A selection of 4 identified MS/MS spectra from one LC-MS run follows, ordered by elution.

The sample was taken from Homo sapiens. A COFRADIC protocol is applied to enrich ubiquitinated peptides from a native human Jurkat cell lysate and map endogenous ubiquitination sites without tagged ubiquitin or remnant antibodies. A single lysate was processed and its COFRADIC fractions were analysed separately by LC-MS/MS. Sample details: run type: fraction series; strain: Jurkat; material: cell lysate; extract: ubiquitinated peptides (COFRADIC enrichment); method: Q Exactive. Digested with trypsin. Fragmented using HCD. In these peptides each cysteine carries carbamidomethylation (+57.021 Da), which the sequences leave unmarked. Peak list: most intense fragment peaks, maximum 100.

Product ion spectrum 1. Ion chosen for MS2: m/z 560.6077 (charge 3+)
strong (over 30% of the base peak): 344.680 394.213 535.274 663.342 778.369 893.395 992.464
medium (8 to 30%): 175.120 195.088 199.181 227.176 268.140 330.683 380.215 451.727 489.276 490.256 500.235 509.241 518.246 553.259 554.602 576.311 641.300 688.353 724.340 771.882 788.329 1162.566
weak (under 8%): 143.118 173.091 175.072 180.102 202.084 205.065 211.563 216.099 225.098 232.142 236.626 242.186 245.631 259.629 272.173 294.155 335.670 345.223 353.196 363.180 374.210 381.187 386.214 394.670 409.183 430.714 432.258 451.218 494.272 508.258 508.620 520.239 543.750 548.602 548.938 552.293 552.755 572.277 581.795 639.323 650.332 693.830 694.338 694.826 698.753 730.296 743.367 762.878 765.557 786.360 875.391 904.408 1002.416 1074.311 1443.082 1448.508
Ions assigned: y1 (175.12); y2 (232.14); y3 (345.22); y4 (432.26); y5 (489.28); y6 (576.31); y7 (663.34); y8 (778.37); y9 (893.40); y10 (992.46); y11 (1162.57); y11^2 (581.80); y13^2 (693.83); y14^2 (743.37); y15^2 (771.88); b2 (195.09); b3 (294.16); b4 (381.19); b5 (518.25); b5^2 (259.63); b6 (688.35); b6^2 (344.68); b7^2 (394.21); b8^2 (451.73); b9^2 (509.24); b10^2 (552.76); y5-17^2 (236.63); y9-18 (875.39); y15-18^2 (762.88); b4-18 (363.18); b5-18 (500.24); b6-18^2 (335.67); b10-18^2 (543.75); p-18^3 (554.60); SS internal (175.07); SH internal (225.10); VSHK(+42.01) internal (494.27); K(ac) immonium (143.12); b10^2+i (553.26); y13^2+i (694.34)
Putative IDs: {"HGVSHK(+42.01)VDDSSGSIGR": "high"}
From protein: Glycine--tRNA ligase (GARS1, P41250)

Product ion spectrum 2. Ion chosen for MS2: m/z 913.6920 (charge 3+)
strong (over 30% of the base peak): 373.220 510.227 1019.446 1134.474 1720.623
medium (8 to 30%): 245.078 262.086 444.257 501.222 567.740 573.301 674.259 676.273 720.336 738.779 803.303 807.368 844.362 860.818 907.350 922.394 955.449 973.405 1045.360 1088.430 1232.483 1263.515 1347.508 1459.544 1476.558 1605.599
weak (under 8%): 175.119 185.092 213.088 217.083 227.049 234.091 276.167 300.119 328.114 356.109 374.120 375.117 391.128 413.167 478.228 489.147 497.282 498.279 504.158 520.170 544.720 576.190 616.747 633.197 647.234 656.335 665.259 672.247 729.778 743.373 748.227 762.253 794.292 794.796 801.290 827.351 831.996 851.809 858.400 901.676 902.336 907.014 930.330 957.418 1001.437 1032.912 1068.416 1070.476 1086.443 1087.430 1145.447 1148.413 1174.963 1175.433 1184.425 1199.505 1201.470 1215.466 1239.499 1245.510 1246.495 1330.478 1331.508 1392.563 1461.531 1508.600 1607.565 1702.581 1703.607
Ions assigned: y1 (175.12); y2 (276.17); y3 (373.22); y4 (444.26); y5 (573.30); y6 (720.34); y7 (807.37); y8 (922.39); y9 (1019.45); y9^2 (510.23); y10 (1134.47); y10^2 (567.74); y11 (1263.52); y12 (1392.56); y22^2 (1239.50); b2 (262.09); b3 (391.13); b4 (520.17); b5 (676.27); b7 (844.36); b8 (973.41); b9 (1088.43); b9^2 (544.72); b10 (1145.45); b11 (1232.48); b11^2 (616.75); b12 (1347.51); b12^2 (674.26); b13 (1476.56); b13^2 (738.78); b14 (1605.60); b14^2 (803.30); b15 (1720.62); b15^2 (860.82); b20^2 (1148.41); y6-64 (656.34); y7-64 (743.37); y8-64 (858.40); y9-64 (955.45); y9-18 (1001.44); y9-64^2 (478.23); y9-18^2 (501.22); y10-64 (1070.48); y11-18 (1245.51); y11-17 (1246.50); b11-17 (1215.47); b12-17 (1330.48); b12-18^2 (665.26); b13-18^2 (729.78); b14-18^2 (794.29); b14-17^2 (794.80); b15-17 (1703.61); b15-18^2 (851.81); a2 (234.09); DP-28 internal (185.09); DP internal (213.09); ED-28 internal (217.08); ED internal (245.08); PDS internal (300.12); DPD internal (328.11); DEE-18 internal (356.11); DEE internal (374.12); DGSD internal (375.12); PAED internal (413.17); DEED internal (489.15); PDSM(+15.99)EA internal (647.23)
Putative IDs: {"TCEERPAEDGSDEEDPDSM(+15.99)EAPTR": "high"}
From protein: WD repeat-containing protein 55 (WDR55, Q9H6Y2)

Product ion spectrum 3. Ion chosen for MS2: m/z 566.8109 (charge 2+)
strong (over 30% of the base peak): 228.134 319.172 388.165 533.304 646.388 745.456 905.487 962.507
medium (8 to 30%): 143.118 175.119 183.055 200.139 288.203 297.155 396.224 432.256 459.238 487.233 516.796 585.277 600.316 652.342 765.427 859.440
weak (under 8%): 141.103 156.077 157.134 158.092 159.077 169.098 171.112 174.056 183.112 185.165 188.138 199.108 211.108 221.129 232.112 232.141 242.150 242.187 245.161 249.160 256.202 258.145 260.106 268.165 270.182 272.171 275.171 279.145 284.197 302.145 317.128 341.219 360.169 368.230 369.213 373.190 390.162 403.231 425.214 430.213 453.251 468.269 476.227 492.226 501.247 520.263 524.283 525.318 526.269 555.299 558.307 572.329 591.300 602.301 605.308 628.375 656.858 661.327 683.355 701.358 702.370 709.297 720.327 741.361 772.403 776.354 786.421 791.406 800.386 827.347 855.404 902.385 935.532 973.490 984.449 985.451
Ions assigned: y1 (175.12); y2 (232.14); y3 (319.17); y4 (432.26); y5 (533.30); y6 (646.39); y7 (745.46); y8 (905.49); y8^2 (453.25); y9 (962.51); b1 (171.11); b2 (228.13); b3 (388.17); b4 (487.23); b5 (600.32); b6 (701.36); y1-17 (158.09); y3-17 (302.15); y6-18 (628.38); b2-17 (211.11); b6-18 (683.36); a1 (143.12); a2 (200.14); a3 (360.17); a4 (459.24); CV-28 internal (232.11); ISG internal (258.15); CV internal (260.11); GCV internal (317.13); CVI internal (373.19); GCVI internal (430.21)
Putative IDs: {"(+42.01)-KGCVITISGR": "fairly high"}
From protein: Cytosolic acyl coenzyme A thioester hydrolase (ACOT7, O00154)

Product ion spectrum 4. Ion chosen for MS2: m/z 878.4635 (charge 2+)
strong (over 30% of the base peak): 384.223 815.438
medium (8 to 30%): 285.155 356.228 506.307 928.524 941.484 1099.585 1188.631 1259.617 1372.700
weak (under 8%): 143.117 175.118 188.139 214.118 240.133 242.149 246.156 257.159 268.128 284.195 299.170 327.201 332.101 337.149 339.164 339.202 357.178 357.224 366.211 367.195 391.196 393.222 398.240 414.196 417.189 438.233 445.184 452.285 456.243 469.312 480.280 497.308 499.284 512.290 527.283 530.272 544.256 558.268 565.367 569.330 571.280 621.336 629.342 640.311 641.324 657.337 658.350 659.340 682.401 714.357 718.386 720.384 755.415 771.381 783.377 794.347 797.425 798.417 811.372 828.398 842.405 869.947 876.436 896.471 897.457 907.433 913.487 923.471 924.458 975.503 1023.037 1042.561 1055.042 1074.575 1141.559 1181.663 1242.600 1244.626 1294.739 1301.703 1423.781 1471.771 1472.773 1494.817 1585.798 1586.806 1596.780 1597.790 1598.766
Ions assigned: y1 (175.12); y2 (246.16); y3 (393.22); y4 (506.31); y5 (621.34); y6 (718.39); y7 (815.44); y8 (928.52); y9 (1042.56); y10 (1099.59); y11 (1259.62); y12 (1372.70); y13 (1471.77); y14 (1585.80); b2 (285.16); b3 (384.22); b4 (497.31); b5 (657.34); b6 (714.36); b7 (828.40); b8 (941.48); y7-18 (797.43); y7-17 (798.42); y11-17 (1242.60); b2-17 (268.13); b3-18 (366.21); b3-17 (367.20); b4-17 (480.28); b5-17 (640.31); b7-17 (811.37); b8-18 (923.47); b8-17 (924.46); a1 (143.12); a2 (257.16); a3 (356.23); a4 (469.31); a5 (629.34); a8 (913.49); p-17^2 (869.95); NV internal (214.12); NVL internal (327.20); CGN internal (332.10); LCGN internal (445.18); PPDLFA internal (641.32); y13+i (1472.77); y14+i (1586.81)
Putative IDs: {"(+42.01)-KNVLCGNIPPDLFAR": "high"}
From protein: Transcription elongation factor A protein 1 (TCEA1, P23193)